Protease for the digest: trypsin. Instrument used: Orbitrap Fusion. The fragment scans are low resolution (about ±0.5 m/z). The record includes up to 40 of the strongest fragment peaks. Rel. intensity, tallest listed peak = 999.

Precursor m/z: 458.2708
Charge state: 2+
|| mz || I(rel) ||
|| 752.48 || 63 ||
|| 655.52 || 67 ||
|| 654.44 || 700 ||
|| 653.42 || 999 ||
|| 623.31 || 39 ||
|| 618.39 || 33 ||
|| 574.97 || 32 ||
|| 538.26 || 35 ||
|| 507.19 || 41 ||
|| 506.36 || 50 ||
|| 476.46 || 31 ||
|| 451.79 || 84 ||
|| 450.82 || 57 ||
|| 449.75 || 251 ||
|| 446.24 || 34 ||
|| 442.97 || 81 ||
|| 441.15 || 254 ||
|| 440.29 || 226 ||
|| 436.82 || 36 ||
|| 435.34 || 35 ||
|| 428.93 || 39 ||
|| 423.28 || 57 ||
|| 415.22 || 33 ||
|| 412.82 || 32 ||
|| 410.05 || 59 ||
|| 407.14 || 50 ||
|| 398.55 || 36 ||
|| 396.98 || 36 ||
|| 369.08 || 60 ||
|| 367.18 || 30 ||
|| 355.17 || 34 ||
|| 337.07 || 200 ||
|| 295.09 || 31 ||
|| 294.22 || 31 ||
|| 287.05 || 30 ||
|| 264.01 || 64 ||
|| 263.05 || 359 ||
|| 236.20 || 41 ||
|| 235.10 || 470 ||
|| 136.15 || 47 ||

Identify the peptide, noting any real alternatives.
- YVFVLFK [98%]

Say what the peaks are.
235.10 a2
263.05 b2
294.22 y2
407.14 y3
410.05 b3
506.36 y4
653.42 y5
752.48 y6